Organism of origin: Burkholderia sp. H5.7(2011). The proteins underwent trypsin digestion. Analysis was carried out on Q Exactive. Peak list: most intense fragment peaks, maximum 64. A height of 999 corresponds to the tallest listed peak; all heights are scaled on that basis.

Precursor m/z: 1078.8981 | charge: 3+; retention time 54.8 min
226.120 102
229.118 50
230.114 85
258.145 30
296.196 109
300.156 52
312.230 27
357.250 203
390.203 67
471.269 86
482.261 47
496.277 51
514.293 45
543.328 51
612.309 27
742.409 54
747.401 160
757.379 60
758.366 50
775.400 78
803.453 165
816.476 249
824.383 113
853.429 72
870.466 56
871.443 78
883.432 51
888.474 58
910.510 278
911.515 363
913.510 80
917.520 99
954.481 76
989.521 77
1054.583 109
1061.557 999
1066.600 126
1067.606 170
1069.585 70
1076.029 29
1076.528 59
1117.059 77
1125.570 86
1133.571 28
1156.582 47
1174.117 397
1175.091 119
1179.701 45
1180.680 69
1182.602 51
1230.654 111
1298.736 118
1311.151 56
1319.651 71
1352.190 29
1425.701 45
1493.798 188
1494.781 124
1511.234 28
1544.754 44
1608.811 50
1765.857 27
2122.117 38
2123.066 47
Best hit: GVTQFELLPQPPEEENKPLVWPYWPIK
Confidence: 0.90
PTMs: none
Calculated monoisotopic mass: 3233.6801 Da
Precursor error: -2.4 ppm
Share of listed intensity explained: 47%
Bonds covered: 10 of 26
From protein: Glutamate synthase (gltD, A0A1R1JBM4)
Measured neutral mass: 3233.672 Da
Residues whose order the peaks leave open: G1-T3, Q4-L7, P11-K17, P18-V20, P22-Y23, P25-K27
Interpreted peaks: 357.25 (y3) | 543.33 (y4) | 803.45 (y6) | 989.52 (y7) | 1298.74 (y10) | 2122.12 (y17) | 1061.56 (y17++) | 1125.57 (y18++) | 1174.12 (y19++) | 1230.65 (y20++) | 258.15 (b3) | 775.40 (b7) | 888.47 (b8) | 1117.06 (y18-NH3++) | 757.38 (b7-H2O) | 758.37 (b7-NH3) | 870.47 (b8-H2O) | 871.44 (b8-NH3) | 747.40 (a7) | 226.12 (PQ internal) | 230.11 (TQ internal) | 390.20 (FEL internal)
Probable second peptide in the scan: ITVVEVEEIVENGTLDPDQVHTPGIFVQR, charge 3, m/z 1078.56; its peaks: 816.48 (y7) | 917.52 (y8) | 1054.58 (y9) | 1493.80 (y13) | 1608.81 (y14) | 2123.07 (y19)